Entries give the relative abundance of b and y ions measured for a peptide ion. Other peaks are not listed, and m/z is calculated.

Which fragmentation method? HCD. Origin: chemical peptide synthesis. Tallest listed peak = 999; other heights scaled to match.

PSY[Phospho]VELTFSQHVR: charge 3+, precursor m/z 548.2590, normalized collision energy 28
175.119 / 280 "y1"
274.187 / 100 "y2"
313.672 / 320 "y5++"
387.206 / 380 "y6++"
411.246 / 390 "y3"
428.122 / 100 "b3"
437.730 / 90 "y7++"
527.190 / 260 "b4"
539.305 / 320 "y4"
626.337 / 999 "y5"
656.233 / 699 "b5"
769.317 / 380 "b6"
773.405 / 819 "y6"
870.365 / 210 "b7"
874.453 / 370 "y7"

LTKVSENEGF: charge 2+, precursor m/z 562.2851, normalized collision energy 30
166.086 / 999 "y1"
215.139 / 230 "b2"
223.108 / 889 "y2"
343.234 / 100 "b3"
352.150 / 50 "y3"
386.714 / 40 "b7++"
442.302 / 240 "b4"
451.235 / 110 "b8++"
466.193 / 50 "y4"
479.746 / 60 "b9++"
529.334 / 120 "b5"
658.377 / 100 "b6"
682.268 / 30 "y6"
772.420 / 160 "b7"
781.336 / 40 "y7"
901.463 / 210 "b8"
909.431 / 320 "y8"
958.484 / 180 "b9"
1010.479 / 210 "y9"

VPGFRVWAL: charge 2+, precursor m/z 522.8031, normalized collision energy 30
132.102 / 70 "y1"
197.128 / 40 "b2"
203.139 / 50 "y2"
421.737 / 10 "b7++"
457.256 / 30 "b8++"
473.269 / 999 "y8++"
557.319 / 20 "b5"
644.388 / 10 "y5"
791.456 / 30 "y6"
842.467 / 20 "b7"
848.478 / 230 "y7"
913.504 / 30 "b8"
945.531 / 180 "y8"

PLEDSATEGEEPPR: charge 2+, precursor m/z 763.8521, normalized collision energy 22
211.144 / 390 "b2"
340.187 / 320 "b3"
369.224 / 999 "y3"
455.214 / 430 "b4"
498.267 / 240 "y4"
542.246 / 230 "b5"
613.283 / 180 "b6"
658.784 / 70 "y12++"
684.331 / 480 "y6"
714.330 / 140 "b7"
715.326 / 170 "y13++"
813.374 / 350 "y7"
843.373 / 260 "b8"
914.421 / 589 "y8"
985.458 / 310 "y9"
1029.437 / 130 "b10"
1072.491 / 400 "y10"
1158.480 / 669 "b11"
1187.517 / 380 "y11"
1316.560 / 879 "y12"
1429.644 / 80 "y13"

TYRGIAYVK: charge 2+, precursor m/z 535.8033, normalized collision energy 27
147.113 / 839 "y1"
246.181 / 380 "y2"
265.118 / 30 "b2"
331.685 / 30 "b6++"
403.748 / 20 "y7++"
409.245 / 100 "y3"
413.216 / 130 "b7++"
421.219 / 40 "b3"
462.751 / 40 "b8++"
480.282 / 60 "y4"
485.279 / 30 "y8++"
591.325 / 80 "b5"
650.387 / 50 "y6"
662.362 / 330 "b6"
806.488 / 20 "y7"
825.425 / 999 "b7"
924.494 / 819 "b8"

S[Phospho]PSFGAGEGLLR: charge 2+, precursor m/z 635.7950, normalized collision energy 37
175.119 / 230 "y1"
265.058 / 180 "b2"
288.203 / 30 "y2"
352.090 / 30 "b3"
401.287 / 10 "y3"
458.309 / 230 "y4"
552.296 / 20 "y11++"
644.373 / 360 "y6"
715.410 / 280 "y7"
772.431 / 999 "y8"
919.500 / 749 "y9"
1006.532 / 200 "y10"

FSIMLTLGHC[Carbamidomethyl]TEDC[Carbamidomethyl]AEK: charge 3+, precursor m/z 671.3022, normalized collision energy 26
147.113 / 60 "y1"
235.108 / 270 "b2"
276.155 / 20 "y2"
348.192 / 90 "b3"
479.232 / 20 "b4"
507.223 / 50 "y4"
575.219 / 50 "y9++"
603.729 / 140 "y10++"
660.271 / 170 "y11++"
710.795 / 450 "y12++"
767.337 / 669 "y13++"
832.857 / 999 "y14++"
833.357 / 769 "b14++"
852.340 / 20 "y7"
889.400 / 789 "y15++"
932.916 / 450 "y16++"
933.397 / 430 "b16++"
1012.371 / 50 "y8"
1149.430 / 20 "y9"
1206.451 / 60 "y10"

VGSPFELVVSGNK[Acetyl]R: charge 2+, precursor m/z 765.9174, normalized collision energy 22
175.119 / 40 "y1"
244.129 / 30 "b3"
341.182 / 10 "b4"
345.224 / 30 "y2"
459.267 / 60 "y3"
488.250 / 60 "b5"
516.289 / 410 "y4"
603.321 / 739 "y5"
617.293 / 140 "b6"
644.356 / 999 "y11++"
678.862 / 220 "b13++"
687.872 / 280 "y12++"
702.389 / 909 "y6"
716.383 / 60 "y13++"
730.377 / 320 "b7"
801.458 / 609 "y7"
829.445 / 400 "b8"
914.542 / 320 "y8"
928.514 / 290 "b9"
1015.546 / 110 "b10"
1043.584 / 140 "y9"
1072.567 / 20 "b11"
1186.610 / 20 "b12"
1190.653 / 50 "y10"
1287.706 / 70 "y11"
1356.716 / 30 "b13"

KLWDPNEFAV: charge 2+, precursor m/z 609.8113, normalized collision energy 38
118.086 / 689 "y1"
189.123 / 549 "y2"
242.186 / 110 "b2"
336.192 / 20 "y3"
428.266 / 300 "b3"
442.219 / 110 "b7++"
543.293 / 929 "b4"
640.345 / 70 "b5"
676.330 / 20 "y6"
754.388 / 559 "b6"
883.431 / 999 "b7"
1030.499 / 150 "b8"
1101.536 / 40 "b9"

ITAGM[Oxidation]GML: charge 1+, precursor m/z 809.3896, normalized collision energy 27
215.139 / 80 "b2"
263.142 / 90 "y2"
320.164 / 210 "y3"
343.198 / 270 "b4"
467.199 / 370 "y4"
490.233 / 659 "b5"
524.221 / 689 "y5"
547.254 / 280 "b6"
595.258 / 999 "y6"
678.295 / 959 "b7"
696.305 / 470 "y7"